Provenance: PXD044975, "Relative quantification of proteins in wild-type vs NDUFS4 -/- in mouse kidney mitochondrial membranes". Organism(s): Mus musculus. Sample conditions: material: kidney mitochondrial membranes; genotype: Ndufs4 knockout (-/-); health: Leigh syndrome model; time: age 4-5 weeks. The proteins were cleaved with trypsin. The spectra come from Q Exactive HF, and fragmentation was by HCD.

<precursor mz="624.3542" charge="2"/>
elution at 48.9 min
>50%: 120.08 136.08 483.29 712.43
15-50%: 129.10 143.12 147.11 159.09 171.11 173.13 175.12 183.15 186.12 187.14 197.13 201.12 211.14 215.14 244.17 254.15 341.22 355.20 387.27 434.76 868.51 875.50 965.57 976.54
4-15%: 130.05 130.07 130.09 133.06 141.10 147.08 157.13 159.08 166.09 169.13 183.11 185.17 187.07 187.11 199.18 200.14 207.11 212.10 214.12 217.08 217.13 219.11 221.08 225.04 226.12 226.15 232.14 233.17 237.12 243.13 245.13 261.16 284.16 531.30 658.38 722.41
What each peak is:
712.43	y6
136.08	imm Y
175.12	y1
875.50	y7
244.17	a3
976.54	y8
387.27	y3
254.15	b3-H2O
355.20	b4-H2O
159.08	b2
Best match: ASLTYPLDLVR
Estimated confidence: 0.99
Modifications: none | Bond coverage: 6 of 10 | Protein's organism: Mus musculus | Precursor neutral mass: 1246.694 Da | Cleavage: one end was not made by the enzyme